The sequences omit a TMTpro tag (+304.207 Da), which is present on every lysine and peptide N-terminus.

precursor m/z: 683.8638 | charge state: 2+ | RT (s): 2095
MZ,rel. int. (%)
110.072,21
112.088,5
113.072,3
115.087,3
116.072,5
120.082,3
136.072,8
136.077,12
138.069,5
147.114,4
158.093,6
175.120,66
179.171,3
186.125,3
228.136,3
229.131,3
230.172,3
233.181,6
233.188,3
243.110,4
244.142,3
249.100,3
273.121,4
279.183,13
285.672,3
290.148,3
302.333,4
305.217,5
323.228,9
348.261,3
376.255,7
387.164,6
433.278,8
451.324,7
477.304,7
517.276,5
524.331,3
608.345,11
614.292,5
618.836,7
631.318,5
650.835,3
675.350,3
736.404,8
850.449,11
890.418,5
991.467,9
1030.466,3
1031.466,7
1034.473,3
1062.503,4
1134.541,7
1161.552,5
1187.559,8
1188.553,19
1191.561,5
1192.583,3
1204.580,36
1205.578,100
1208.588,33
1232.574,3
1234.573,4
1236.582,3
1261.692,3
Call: ATMQNLNDR
P(correct): 99%
Modifications: only the fixed ones | Formula: C49[13C]7H96N16[15N]2O19S | Explained intensity: 30%
What each peak is:
Imm-R-NH3 112.088
y1-NH3 158.093
y1 175.120
y2-NH3 273.121
y2 290.148
cleaved tag 305.217
a1 348.261
b1 376.255
y3-NH3 387.164
b2 477.304
y4 517.276
b3 608.345
y5-NH3 614.292
y5 631.318
precursor-NH3++ 675.350
b4 736.404
b5 850.449
y7 890.418
y8 991.467

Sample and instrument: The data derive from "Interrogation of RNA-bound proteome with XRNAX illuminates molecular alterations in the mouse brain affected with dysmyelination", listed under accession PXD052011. The analysed material came from Mus musculus. The sample: material: whole brain. Digestion: trypsin. Instrument and fragmentation method: Q Exactive HF-X, HCD.